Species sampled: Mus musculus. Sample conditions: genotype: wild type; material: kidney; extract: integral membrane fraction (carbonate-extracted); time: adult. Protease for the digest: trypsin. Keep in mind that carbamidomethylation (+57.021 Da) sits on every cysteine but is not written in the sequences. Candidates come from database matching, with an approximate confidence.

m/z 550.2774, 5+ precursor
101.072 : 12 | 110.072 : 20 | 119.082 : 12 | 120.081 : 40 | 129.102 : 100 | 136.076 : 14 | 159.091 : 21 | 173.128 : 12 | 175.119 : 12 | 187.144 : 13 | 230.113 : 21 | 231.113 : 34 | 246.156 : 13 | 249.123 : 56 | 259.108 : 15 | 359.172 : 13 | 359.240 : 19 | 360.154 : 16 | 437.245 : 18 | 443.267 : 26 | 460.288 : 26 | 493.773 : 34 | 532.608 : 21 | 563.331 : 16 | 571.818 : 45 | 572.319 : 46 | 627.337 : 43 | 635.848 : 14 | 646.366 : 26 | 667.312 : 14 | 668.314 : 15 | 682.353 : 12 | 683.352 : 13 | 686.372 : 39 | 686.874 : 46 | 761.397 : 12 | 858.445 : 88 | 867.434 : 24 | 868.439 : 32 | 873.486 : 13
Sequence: SIRDTEDM(+15.99)VTHHTLQQYLYKPR (0.60) / other (0.40)
Peak identities:
- Imm-Q, 101.072
- Imm-H, 110.072
- Imm-Y, 136.076
- a(2), 173.128
- y(1), 175.119
- y(10)^3+, 437.245
- y(4), 563.331
- y(10)-H2O^2+, 646.366